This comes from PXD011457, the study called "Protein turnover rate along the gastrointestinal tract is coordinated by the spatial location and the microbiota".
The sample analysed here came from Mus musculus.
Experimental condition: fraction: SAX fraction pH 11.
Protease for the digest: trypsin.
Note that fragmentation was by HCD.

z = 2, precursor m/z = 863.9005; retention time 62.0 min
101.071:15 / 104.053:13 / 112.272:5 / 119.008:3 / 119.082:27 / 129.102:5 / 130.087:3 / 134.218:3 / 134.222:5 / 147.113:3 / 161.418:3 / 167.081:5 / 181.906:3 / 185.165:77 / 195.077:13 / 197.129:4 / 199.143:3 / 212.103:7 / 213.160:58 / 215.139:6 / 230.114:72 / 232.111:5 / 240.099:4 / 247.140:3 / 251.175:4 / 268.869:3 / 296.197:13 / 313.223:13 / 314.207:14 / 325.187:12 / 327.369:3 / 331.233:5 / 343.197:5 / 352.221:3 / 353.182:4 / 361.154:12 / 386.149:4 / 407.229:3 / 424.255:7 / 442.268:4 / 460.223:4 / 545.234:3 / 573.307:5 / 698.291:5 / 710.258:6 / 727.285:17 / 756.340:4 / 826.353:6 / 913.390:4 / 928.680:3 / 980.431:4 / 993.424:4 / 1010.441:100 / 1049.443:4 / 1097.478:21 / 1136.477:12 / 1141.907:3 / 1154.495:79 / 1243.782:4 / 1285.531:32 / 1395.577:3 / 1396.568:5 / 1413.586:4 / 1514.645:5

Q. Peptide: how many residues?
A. Peptide length = 16 residues.

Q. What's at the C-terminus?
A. Serine [S].

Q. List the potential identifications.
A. VLTQMGSPSVRC[Carbamidomethyl]SSMS
How sure: 99%

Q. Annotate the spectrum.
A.
m/z 727.285: y6
m/z 826.353: y7
m/z 913.390: y8
m/z 1010.441: y9
m/z 1097.478: y10
m/z 1154.495: y11
m/z 1285.531: y12
m/z 1413.586: y13
m/z 1514.645: y14
m/z 213.160: b2
m/z 314.207: b3
m/z 442.268: b4
m/z 573.307: b5
m/z 710.258: y6-NH3
m/z 993.424: y9-NH3
m/z 1136.477: y11-H2O
m/z 1395.577: y13-H2O
m/z 1396.568: y13-NH3
m/z 698.291: y13-H2O(2+)
m/z 296.197: b3-H2O
m/z 424.255: b4-H2O
m/z 185.165: a2
m/z 197.129: internal LT-H2O
m/z 212.103: internal TQ-H2O
m/z 215.139: internal LT
m/z 230.114: internal TQ
m/z 325.187: internal LTQ-H2O
m/z 343.197: internal LTQ
m/z 361.154: internal TQM
m/z 101.071: Imm-Q
m/z 104.053: Imm-M

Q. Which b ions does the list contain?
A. b2, b3, b4 and b5.

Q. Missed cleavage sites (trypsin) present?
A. Count: 1. Location: after R11.

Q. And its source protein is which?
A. Mothers against decapentaplegic homolog 2 (Smad2, Q62432), residues 452 to 467.